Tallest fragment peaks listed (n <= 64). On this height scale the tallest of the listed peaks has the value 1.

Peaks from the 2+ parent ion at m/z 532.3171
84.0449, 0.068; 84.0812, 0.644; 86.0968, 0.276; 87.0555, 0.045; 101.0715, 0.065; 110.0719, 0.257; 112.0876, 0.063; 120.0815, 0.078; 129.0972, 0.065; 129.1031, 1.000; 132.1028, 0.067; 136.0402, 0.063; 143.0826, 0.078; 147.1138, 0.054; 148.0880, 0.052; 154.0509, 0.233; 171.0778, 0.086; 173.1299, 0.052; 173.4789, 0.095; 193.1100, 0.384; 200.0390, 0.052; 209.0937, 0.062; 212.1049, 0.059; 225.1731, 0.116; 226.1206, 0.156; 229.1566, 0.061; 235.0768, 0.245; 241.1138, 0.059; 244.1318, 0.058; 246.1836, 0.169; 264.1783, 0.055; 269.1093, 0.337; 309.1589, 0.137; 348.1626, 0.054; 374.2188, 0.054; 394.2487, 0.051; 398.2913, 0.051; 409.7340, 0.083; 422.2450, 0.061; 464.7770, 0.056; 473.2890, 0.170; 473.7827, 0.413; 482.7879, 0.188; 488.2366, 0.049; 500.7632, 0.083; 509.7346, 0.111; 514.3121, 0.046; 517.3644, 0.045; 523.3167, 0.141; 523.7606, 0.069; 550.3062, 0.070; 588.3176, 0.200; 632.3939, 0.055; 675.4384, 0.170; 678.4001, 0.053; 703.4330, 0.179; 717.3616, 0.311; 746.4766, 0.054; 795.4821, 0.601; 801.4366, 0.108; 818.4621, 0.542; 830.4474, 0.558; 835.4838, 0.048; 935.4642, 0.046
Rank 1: RLKFSADKV (0.99)
Modifications: none | Theoretical neutral mass: 1062.6186 Da | Precursor error: +1.0 ppm | Bonds covered: 5 of 8 | Protein match: Nucleolar protein 58 (NOP58, Q9Y2X3) | Location: 150-158 | Residues whose order the peaks leave open: R1-K3, F4-S5
Assigned peaks:
84.0449, 0.068 <?>; 84.0812, 0.644 <immonium K-NH3>; 86.0968, 0.276 <immonium L/I>; 87.0555, 0.045 <?>; 101.0715, 0.065 <?>; 110.0719, 0.257 <?>; 112.0876, 0.063 <immonium R-NH3>; 120.0815, 0.078 <immonium F>; 129.0972, 0.065 <?>; 129.1031, 1.000 <?>; 132.1028, 0.067 <?>; 136.0402, 0.063 <?>; 143.0826, 0.078 <?>; 147.1138, 0.054 <?>; 148.0880, 0.052 <?>; 154.0509, 0.233 <?>; 171.0778, 0.086 <?>; 173.1299, 0.052 <?>; 173.4789, 0.095 <?>; 193.1100, 0.384 <?>; 200.0390, 0.052 <?>; 209.0937, 0.062 <?>; 212.1049, 0.059 <?>; 225.1731, 0.116 <?>; 226.1206, 0.156 <?>; 229.1566, 0.061 <y2-NH3>; 235.0768, 0.245 <?>; 241.1138, 0.059 <?>; 244.1318, 0.058 <?>; 246.1836, 0.169 <y2>; 264.1783, 0.055 <b4-H2O++>; 269.1093, 0.337 <?>; 309.1589, 0.137 <?>; 348.1626, 0.054 <?>; 374.2188, 0.054 <?>; 394.2487, 0.051 <?>; 398.2913, 0.051 <b3>; 409.7340, 0.083 <b7++>; 422.2450, 0.061 <?>; 464.7770, 0.056 <b8-H2O++>; 473.2890, 0.170 <?>; 473.7827, 0.413 <b8++>; 482.7879, 0.188 <?>; 488.2366, 0.049 <?>; 500.7632, 0.083 <?>; 509.7346, 0.111 <?>; 514.3121, 0.046 <?>; 517.3644, 0.045 <?>; 523.3167, 0.141 <p-H2O++>; 523.7606, 0.069 <?>; 550.3062, 0.070 <?>; 588.3176, 0.200 <?>; 632.3939, 0.055 <b5>; 675.4384, 0.170 <a6>; 678.4001, 0.053 <?>; 703.4330, 0.179 <b6>; 717.3616, 0.311 <?>; 746.4766, 0.054 <?>; 795.4821, 0.601 <?>; 801.4366, 0.108 <b7-NH3>; 818.4621, 0.542 <b7>; 830.4474, 0.558 <?>; 835.4838, 0.048 <?>; 935.4642, 0.046 <?>
Likely interfering peptide: SM(ox)LEDVQRA/2 at m/z 532.76, with 235.0768 b2; 348.1626 b3; 374.2188 y3; 473.2890 y4; 588.3176 y5; 717.3616 y6; 830.4474 y7

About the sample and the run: Taxonomy: Homo sapiens. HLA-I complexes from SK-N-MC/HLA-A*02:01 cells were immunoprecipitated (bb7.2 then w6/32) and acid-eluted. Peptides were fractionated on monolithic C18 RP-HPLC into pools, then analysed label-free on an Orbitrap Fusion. The experiment did not involve protease digestion of the sample. Tandem mass spectra were obtained on Orbitrap Fusion by means of HCD fragmentation.